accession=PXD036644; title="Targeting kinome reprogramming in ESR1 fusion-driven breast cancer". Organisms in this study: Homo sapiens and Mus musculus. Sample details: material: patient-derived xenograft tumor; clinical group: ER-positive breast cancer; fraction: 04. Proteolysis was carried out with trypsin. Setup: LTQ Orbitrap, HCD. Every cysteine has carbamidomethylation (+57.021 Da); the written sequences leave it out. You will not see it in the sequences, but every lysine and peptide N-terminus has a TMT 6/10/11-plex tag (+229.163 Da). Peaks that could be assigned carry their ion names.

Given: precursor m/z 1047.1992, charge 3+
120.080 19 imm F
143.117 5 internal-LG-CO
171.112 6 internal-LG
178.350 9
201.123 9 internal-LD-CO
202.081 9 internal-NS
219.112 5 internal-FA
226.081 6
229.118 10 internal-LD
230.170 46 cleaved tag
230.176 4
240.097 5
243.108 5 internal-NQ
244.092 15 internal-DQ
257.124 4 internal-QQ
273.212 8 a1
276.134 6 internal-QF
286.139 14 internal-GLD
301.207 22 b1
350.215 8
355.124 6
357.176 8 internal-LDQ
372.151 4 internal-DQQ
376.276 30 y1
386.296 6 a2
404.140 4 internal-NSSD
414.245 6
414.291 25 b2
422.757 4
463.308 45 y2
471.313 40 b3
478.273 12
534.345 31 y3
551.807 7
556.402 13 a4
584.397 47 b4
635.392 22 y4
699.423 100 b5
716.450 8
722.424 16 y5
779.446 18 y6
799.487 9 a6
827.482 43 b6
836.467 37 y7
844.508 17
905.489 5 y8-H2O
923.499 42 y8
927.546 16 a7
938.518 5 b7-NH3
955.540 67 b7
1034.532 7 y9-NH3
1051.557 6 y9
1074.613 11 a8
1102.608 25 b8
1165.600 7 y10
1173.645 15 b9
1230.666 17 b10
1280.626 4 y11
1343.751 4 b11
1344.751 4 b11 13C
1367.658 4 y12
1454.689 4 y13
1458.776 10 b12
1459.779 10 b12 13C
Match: ALGLDQQFAGLDLNSSDNQSGGSTASK (secure, 99%)
Molecular formula: C126[13C]8H217N35[15N]2O49; Theoretical neutral mass: 3138.5835 Da; Precursor mass error: -2.5 ppm; Share of listed intensity explained: 91%; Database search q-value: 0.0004